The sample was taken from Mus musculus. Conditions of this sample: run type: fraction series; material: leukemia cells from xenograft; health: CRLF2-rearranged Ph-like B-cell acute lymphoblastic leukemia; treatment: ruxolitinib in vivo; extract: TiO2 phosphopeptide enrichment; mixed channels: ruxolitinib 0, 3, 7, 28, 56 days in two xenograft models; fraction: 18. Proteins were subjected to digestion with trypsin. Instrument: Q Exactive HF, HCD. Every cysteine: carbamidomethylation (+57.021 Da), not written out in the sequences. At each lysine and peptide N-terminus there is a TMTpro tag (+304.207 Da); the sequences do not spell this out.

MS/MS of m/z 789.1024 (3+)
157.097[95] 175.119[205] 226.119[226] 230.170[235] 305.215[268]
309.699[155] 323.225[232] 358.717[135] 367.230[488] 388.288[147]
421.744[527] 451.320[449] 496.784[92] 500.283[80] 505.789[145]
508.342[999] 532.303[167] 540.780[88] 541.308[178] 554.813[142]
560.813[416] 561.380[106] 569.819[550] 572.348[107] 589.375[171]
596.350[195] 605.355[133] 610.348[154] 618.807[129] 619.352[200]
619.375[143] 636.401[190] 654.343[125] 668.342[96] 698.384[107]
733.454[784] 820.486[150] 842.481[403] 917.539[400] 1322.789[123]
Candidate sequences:
1) RGAPSS[Phospho]PAAGVLPSPQGK	fairly confident
2) RGAPS[Phospho]SPAAGVLPSPQGK	doubtful
The peaks do not settle the modification site.
Modifications: phosphorylation on S6
Molecular formula: C88[13C]14H172N25[15N]4O32P
Intensity explained: 71%
Bond coverage: 9 of 17
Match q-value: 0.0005
Protein's organism: Mus musculus
Peak annotations, taking the likeliest candidate:
157.097[95](int. GV) 175.119[205](?) 226.119[226](int. PQ) 230.170[235](?) 305.215[268](whole tag)
309.699[155](?) 323.225[232](?) 358.717[135](y4-NH3 2+) 367.230[488](y4 2+) 388.288[147](?)
421.744[527](b6-H3PO4 2+) 451.320[449](y1) 496.784[92](?) 500.283[80](?) 505.789[145](b8-H3PO4 2+)
508.342[999](y2) 532.303[167](?) 540.780[88](?) 541.308[178](b9-H3PO4 2+) 554.813[142](?)
560.813[416](?) 561.380[106](a3) 569.819[550](b10-H3PO4 2+) 572.348[107](b3-NH3) 589.375[171](b3)
596.350[195](?) 605.355[133](?) 610.348[154](?) 618.807[129](b10 2+) 619.352[200](b11-H3PO4 2+)
619.375[143](y3-NH3) 636.401[190](y3) 654.343[125](?) 668.342[96](b11 2+) 698.384[107](?)
733.454[784](y4) 820.486[150](y5) 842.481[403](b6-H3PO4) 917.539[400](y6) 1322.789[123](?)